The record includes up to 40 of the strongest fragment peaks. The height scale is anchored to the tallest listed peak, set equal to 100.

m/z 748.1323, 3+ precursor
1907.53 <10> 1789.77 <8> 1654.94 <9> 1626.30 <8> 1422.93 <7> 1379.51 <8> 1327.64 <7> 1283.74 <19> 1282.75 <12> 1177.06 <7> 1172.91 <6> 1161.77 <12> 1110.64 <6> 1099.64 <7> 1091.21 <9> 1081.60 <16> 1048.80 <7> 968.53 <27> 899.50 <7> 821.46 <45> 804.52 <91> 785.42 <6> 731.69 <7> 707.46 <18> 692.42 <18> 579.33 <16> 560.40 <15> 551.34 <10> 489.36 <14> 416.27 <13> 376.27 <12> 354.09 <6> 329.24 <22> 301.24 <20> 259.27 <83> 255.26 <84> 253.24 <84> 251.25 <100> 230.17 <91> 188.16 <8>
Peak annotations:
m/z 376.27: y1
m/z 489.36: y2
m/z 560.40: y3
m/z 707.46: y4
m/z 804.52: y5
m/z 1161.77: y6
m/z 329.24: b1
m/z 416.27: b2
m/z 579.33: b3
m/z 692.42: b4
m/z 821.46: b5
m/z 968.53: b6
m/z 1081.60: b7
m/z 301.24: a1
m/z 551.34: a3
m/z 230.17: whole tag
Proposed peptides:
1) [TMT6plex]-VSYIEFLK[TMT6plex]PFALK[TMT6plex] (confident)
Monoisotopic mass: 2241.3745 Da | Mass error: +0.2 ppm | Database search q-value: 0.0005 | Protein match: EF-hand domain-containing protein (MGAL_10B044847, A0A8B6BEK1) | Neutral mass: 2241.375 Da | Stretches of unproven order: none

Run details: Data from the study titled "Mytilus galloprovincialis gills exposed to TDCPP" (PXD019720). This sample is of Mytilus galloprovincialis origin. The sample: run type: fraction series; material: gills; mixed conditions: control, solvent control (acetone) and TDCPP 10 µg/L at 7 and 28 days; extract: high pH reversed-phase peptide fraction; fraction: fraction 8. The enzyme used for digestion was trypsin. The instrument in this experiment was LTQ Orbitrap Elite.